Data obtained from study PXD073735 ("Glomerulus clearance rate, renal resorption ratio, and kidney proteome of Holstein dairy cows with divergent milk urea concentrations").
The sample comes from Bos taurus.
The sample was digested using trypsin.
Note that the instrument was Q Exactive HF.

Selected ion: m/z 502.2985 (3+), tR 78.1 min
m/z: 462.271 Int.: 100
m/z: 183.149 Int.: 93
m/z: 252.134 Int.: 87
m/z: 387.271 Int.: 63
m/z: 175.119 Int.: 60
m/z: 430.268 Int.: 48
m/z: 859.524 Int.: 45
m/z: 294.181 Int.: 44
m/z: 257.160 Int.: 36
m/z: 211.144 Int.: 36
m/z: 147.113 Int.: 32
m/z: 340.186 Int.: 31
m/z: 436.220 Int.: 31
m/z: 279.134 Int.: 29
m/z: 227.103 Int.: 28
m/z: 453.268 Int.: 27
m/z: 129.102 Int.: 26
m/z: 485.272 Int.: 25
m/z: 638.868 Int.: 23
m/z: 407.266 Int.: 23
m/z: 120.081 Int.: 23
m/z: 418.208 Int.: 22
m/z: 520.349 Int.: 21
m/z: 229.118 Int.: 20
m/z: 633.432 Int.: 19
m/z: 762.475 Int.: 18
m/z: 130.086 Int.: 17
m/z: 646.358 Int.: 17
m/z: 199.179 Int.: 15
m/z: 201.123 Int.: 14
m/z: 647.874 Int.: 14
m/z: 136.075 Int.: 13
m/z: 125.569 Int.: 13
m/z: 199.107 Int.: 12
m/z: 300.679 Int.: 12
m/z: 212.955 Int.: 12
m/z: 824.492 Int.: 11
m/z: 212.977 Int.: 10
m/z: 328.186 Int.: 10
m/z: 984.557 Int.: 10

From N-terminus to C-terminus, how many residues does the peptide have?
Number of residues: 14.

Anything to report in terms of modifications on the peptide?
The answer is no.

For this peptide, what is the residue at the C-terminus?
K, that is, lysine.

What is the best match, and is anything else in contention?
PLPPGPSPEIIIFK (prob. 0.99)

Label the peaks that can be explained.
y1 +K at 147.113; y2 +F at 294.181; y3 +I at 407.266; y4 +I at 520.349; y5 +I at 633.432; y6 +E at 762.475; y7 +P at 859.524; y7 2+ at 430.268; y12 2+ at 647.874; b2 +PL at 211.144; b5 +PPG at 462.271; b7 +PS at 646.358; y1-H2O at 129.102; y1-NH3 at 130.086; y12-H2O 2+ at 638.868; a2 at 183.149; internal PE-CO at 199.107; internal PE at 227.103; internal PPG at 252.134; internal PEI at 340.186; internal PPGPS at 436.220; internal PEII at 453.268; imm(F) at 120.081

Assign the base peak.
m/z 462.271 corresponds to b5, i.e. the first 5 residues (PLPPG), charge 1+.

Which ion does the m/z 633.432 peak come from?
You are looking at y5 at m/z 633.432, which corresponds to the last 5 residues (IIIFK), charge 1+.